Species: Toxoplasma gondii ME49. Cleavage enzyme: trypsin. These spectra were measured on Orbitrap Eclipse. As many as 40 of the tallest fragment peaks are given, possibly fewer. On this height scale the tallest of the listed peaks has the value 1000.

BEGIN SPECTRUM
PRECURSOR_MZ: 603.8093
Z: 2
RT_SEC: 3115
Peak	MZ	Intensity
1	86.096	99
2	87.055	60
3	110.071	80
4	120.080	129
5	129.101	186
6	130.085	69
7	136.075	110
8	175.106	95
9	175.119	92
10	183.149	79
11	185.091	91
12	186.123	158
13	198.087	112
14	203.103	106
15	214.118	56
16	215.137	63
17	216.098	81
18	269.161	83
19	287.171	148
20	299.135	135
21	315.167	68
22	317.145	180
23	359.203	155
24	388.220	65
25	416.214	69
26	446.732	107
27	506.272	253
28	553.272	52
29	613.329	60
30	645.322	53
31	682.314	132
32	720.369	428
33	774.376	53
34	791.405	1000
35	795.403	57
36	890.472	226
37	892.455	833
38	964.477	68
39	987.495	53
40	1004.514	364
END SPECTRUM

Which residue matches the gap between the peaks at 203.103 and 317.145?
A difference of 114.042 is observed; it matches asparagine (N), residue mass 114.043.

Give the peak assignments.
y1+	175.119
y3+	359.203
y4+	506.272
y6+	720.369
y7+	791.405
y8+	890.472
y9+	1004.514
b2+	203.103
b3+	317.145
b4+	416.214
y7-NH3+	774.376
y9-NH3+	987.495
b2-H2O+	185.091
b3-H2O+	299.135
a2+	175.106
a4+	388.220
internal NV-CO	186.123
internal NV	214.118
immonium N	87.055
immonium F	120.080

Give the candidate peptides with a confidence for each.
TTNVADVFPSR (prob. 0.99)
Likely also present: GTGVPIEFSGSR, charge 2, m/z 603.81; its peaks: b3+ 216.098, b4+ 315.167, y5+ 553.272, y6+ 682.314, y7+ 795.403, y8+ 892.455